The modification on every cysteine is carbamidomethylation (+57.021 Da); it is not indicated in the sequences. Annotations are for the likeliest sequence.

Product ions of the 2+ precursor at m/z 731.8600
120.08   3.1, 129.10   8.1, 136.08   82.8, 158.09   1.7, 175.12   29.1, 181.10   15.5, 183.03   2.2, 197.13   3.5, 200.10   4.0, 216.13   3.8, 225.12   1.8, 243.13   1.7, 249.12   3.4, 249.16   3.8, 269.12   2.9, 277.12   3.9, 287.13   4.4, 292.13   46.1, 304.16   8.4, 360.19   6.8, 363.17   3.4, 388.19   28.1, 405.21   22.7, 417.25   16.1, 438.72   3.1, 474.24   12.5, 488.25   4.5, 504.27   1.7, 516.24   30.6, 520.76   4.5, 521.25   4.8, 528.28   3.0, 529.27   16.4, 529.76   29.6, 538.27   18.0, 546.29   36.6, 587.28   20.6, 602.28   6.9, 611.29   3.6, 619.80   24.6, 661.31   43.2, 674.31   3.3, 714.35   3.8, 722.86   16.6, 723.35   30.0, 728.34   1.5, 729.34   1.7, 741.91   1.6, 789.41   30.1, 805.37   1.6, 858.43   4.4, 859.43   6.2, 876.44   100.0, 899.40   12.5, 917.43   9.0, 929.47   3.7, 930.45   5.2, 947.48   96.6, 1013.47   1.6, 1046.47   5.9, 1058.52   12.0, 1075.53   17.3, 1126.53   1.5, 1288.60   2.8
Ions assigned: 175.12 (y1 +R); 304.16 (y2 +E); 417.25 (y3 +L); 546.29 (y4 +E); 661.31 (y5 +D); 789.41 (y6 +K); 876.44 (y7 +S); 438.72 (y7++); 947.48 (y8 +A); 474.24 (y8++); 1075.53 (y9 +Q); 538.27 (y9++); 619.80 (y10++ +Y); 225.12 (b2 +(pyro)-QL); 388.19 (b3 +Y); 516.24 (b4 +Q); 587.28 (b5 +A); 674.31 (b6 +S); 917.43 (b8 +KD); 1046.47 (b9 +E); 1288.60 (b11 +LE); 158.09 (y1-NH3); 287.13 (y2-NH3); 528.28 (y4-H2O); 858.43 (y7-H2O); 929.47 (y8-H2O); 930.45 (y8-NH3); 1058.52 (y9-NH3); 529.76 (y9-NH3++); 611.29 (y10-NH3++); 197.13 (a2); 360.19 (a3); 488.25 (a4); 722.86 (p-H2O++); 723.35 (p-NH3++); 200.10 (QA internal); 216.13 (SK internal); 243.13 (EL internal); 292.13 (YQ internal); 363.17 (YQA internal); 405.21 (LYQ internal); 136.08 (imm Y)
Ranked matches:
* (pyro)-QLYQASKDELER | 99%
Modified residues: cyclisation to pyroglutamate on the N-terminus
Monoisotopic mass: 1461.7100 Da
Share of listed intensity explained: 88%
Bond coverage: 10 of 11
Source protein: Coiled-coil domain-containing protein 136 (CCDC136, Q96JN2)
Position in protein: 486-497
Species: Homo sapiens
Precursor neutral mass: 1461.705 Da
Residues the ladder does not order: Q1-L2

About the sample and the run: The sample under study is from Homo sapiens. The protein sample was treated with trypsin for digestion. The peptide ions were fragmented by HCD.